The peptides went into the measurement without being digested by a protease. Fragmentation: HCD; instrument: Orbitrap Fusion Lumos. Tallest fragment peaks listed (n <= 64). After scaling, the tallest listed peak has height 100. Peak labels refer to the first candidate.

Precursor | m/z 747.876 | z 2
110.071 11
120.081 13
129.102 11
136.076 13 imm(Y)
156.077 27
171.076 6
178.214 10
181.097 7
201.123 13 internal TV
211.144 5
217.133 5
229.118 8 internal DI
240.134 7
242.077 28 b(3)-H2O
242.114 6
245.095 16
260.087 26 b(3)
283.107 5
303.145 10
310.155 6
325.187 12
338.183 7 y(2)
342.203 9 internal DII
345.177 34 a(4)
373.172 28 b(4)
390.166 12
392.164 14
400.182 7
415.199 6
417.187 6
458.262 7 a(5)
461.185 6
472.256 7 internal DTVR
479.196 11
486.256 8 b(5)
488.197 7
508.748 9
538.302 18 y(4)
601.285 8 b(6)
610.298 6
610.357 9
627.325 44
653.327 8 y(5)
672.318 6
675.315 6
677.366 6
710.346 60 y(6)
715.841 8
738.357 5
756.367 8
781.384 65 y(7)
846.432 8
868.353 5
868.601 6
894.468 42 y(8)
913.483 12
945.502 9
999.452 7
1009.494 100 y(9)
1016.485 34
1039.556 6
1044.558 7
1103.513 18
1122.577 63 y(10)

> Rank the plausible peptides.
GSDIIDLAGDTVRY
Assignment confidence: 0.99

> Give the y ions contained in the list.
y2, y4, y5, y6, y7, y8, y9 and y10.